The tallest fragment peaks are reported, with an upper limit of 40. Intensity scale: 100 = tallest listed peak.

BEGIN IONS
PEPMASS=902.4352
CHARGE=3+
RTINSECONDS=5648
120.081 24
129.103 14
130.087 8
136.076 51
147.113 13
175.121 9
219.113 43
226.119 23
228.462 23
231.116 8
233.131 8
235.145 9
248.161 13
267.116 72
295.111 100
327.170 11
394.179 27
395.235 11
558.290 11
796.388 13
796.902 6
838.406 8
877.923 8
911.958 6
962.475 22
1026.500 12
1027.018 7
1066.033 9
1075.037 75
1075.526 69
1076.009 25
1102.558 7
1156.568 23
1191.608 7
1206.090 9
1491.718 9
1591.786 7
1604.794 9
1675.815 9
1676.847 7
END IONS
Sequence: YMVYPQTFALNADRWYQYFTK
Match probability: 99%
Alternative assignments: none in contention
Mods: none; Elemental formula: C130H177N29O33S; Mass error: +2.0 ppm; Cleavages seen: 14 of 20; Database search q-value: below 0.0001; Organism: Homo sapiens
Ions assigned: 295.111 = b(2), 1075.037 = y(17) 2+, 267.116 = a(2), 136.076 = immonium Y, 219.113 = int(FA), 394.179 = b(3), 120.081 = immonium F, 1156.568 = y(18) 2+, 226.119 = int(PQ), 962.475 = y(15) 2+, 129.103 = y(1)-H2O, 248.161 = y(2), 147.113 = y(1), 1026.500 = y(16) 2+, 395.235 = y(3), 558.290 = y(4), 1604.794 = y(12), 1066.033 = y(17)-H2O 2+, 1491.718 = y(11), 1206.090 = y(19) 2+, 1675.815 = y(13), 838.406 = y(13) 2+, 231.116 = int(MV), 130.087 = y(1)-NH3, 1191.608 = y(8), 911.958 = y(14) 2+

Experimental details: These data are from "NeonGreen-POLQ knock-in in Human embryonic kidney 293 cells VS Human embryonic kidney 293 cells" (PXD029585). Organism: Homo sapiens. Sample details: strain: HEK-293T; material: nuclear extract; extract: mNeonGreen-Trap immunoprecipitation. The digest was prepared with trypsin. Fragment spectra were generated by HCD and measured on Orbitrap Exploris 480.